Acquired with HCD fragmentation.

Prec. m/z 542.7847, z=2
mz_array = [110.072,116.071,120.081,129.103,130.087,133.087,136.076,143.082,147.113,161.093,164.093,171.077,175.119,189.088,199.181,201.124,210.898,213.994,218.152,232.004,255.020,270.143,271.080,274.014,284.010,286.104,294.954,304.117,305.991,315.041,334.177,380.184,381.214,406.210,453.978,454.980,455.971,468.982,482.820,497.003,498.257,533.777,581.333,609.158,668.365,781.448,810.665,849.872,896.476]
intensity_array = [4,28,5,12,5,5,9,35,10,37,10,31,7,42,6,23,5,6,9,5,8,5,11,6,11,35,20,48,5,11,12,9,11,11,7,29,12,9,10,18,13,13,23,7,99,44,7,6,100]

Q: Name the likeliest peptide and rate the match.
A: {"STDISSLYAK": "99%"}

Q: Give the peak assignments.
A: 129.103 (y1-H2O+), 130.087 (y1-NH3+), 136.076 (imm. Y), 147.113 (y1+), 161.093 (a2+), 171.077 (b2-H2O+), 189.088 (b2+), 201.124 (y2-NH3+), 218.152 (y2+), 286.104 (b3-H2O+), 304.117 (b3+), 381.214 (y3+), 533.777 (parent-H2O++), 581.333 (y5+), 668.365 (y6+), 781.448 (y7+), 896.476 (y8+)

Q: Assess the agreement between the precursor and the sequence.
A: m/z (calc) = 542.7797; error = +9.3 ppm.